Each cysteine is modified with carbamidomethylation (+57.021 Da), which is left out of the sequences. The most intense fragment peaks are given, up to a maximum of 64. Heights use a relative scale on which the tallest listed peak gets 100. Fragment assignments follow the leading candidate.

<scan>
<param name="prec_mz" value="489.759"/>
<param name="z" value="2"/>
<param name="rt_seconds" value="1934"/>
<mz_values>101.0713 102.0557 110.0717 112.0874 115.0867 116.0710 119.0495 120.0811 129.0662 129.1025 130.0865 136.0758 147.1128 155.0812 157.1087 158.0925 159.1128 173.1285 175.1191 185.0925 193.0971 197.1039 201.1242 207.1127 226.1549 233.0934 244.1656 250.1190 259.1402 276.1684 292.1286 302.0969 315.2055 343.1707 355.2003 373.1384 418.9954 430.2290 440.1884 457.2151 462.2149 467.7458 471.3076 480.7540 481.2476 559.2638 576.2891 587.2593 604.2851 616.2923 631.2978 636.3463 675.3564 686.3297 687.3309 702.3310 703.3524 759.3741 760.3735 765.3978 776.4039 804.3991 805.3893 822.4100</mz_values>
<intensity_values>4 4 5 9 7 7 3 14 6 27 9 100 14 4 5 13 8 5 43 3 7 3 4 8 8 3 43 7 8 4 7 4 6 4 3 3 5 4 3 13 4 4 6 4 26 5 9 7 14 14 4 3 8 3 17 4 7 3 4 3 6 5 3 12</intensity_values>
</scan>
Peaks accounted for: 175.1191 y1; 481.2476 p-NH3²⁺; 604.2851 b5; 120.0811 F immonium; 457.2151 b4; 158.0925 y1-NH3; 822.4100 y7; 112.0874 R-NH3 immonium; 576.2891 a5; 675.3564 a6; 259.1402 y2-NH3; 703.3524 b6; 587.2593 b5-NH3; 776.4039 a7; 157.1087 y1-H2O; 804.3991 b7; 102.0557 E immonium; 343.1707 b3; 276.1684 y2; 480.7540 p-H2O²⁺; 636.3463 y5; 440.1884 b4-NH3; 197.1039 b2-NH3; 805.3893 y7-NH3; 686.3297 b6-NH3
Peptide: RGENFVTR - firm
Modified residues: none | Chemical formula: C41H67N15O13 | Calculated monoisotopic mass: 977.5043 Da | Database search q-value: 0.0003 | Neutral mass: 977.503 Da | Order not shown by the fragments: G2-E3

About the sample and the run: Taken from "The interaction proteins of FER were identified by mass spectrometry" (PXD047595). The sample analysed here came from Arabidopsis thaliana. The sample: genotype: FER-GFP transgenic; treatment: FER-GFP pull-down. Digested with trypsin. Acquisition: HCD on Q Exactive Plus.